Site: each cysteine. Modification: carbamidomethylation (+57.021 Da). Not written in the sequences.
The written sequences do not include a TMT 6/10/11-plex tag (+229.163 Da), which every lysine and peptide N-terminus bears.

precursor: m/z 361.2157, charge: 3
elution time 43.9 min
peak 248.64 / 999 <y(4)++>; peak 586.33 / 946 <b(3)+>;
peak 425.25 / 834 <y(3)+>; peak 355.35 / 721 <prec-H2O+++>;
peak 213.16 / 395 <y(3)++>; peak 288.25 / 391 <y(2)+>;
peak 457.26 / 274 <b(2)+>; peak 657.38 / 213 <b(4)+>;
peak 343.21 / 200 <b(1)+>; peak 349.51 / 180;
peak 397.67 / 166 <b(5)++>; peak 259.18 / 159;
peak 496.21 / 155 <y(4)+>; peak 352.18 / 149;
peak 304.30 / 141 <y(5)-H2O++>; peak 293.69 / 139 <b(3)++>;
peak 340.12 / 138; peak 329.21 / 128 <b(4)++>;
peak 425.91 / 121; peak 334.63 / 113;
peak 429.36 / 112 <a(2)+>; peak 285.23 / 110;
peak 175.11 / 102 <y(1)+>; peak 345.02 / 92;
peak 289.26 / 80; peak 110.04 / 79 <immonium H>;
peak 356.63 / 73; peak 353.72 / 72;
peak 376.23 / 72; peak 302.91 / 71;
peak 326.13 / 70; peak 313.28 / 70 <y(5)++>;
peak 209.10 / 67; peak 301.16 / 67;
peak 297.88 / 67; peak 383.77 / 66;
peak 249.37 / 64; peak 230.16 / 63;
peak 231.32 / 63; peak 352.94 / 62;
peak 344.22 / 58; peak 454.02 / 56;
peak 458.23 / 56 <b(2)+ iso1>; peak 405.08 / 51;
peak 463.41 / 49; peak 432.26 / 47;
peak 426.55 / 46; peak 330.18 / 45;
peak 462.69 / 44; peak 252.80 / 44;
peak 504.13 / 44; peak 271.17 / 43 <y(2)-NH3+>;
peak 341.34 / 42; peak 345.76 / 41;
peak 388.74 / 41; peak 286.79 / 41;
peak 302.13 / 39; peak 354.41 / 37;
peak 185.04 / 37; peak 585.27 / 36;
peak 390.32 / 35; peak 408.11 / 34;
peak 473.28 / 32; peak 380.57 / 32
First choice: LNEAHLR (99%)
Modified residues: only the fixed ones; Formula: C44[13C]4H81N14[15N]O13; Precursor error: +0.9 ppm; Intensity explained: 68%; Cleavages seen: 6 of 6; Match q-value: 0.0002; Taxon: Paratrimastix pyriformis; Order not shown by the fragments: none

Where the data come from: The analysed material came from Paratrimastix pyriformis. Recorded for this sample: material: cells; tmt channels: differential centrifugation subcellular fractions (LOPIT). Digestion: trypsin. Acquisition details: instrument Orbitrap Fusion, fragmentation CID. Expect fragment mass errors of up to 0.5 m/z.